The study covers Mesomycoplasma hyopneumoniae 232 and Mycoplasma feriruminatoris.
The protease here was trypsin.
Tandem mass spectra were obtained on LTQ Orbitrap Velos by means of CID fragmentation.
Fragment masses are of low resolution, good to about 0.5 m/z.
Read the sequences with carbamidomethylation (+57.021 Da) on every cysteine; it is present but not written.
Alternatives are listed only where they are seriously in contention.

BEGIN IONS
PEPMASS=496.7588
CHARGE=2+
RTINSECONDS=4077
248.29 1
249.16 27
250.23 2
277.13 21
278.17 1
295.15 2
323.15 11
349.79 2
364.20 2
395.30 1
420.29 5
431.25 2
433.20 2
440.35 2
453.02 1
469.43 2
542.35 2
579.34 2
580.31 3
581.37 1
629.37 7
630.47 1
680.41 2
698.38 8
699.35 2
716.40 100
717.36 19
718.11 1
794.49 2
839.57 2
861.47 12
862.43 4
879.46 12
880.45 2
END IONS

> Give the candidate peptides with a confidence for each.
IYSSFFTK
Assignment confidence: 99%

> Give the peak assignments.
| m/z | ion |
|---|---|
| 249.16 | a(2) |
| 277.13 | b(2) |
| 364.20 | b(3) |
| 395.30 | y(3) |
| 431.25 | y(7)-H2O++ |
| 542.35 | y(4) |
| 580.31 | b(5)-H2O |
| 581.37 | b(5)-H2O isotope |
| 629.37 | y(5) |
| 630.47 | y(5) isotope |
| 698.38 | y(6)-H2O |
| 716.40 | y(6) |
| 717.36 | y(6) isotope |
| 861.47 | y(7)-H2O |
| 879.46 | y(7) |
| 880.45 | y(7) isotope |

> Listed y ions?
y3, y4, y5, y6 and y7.

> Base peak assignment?
The annotation at m/z 716.40 is y(6), which stands for the last 6 residues (SSFFTK), charge 1+.

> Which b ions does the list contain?
b2 and b3.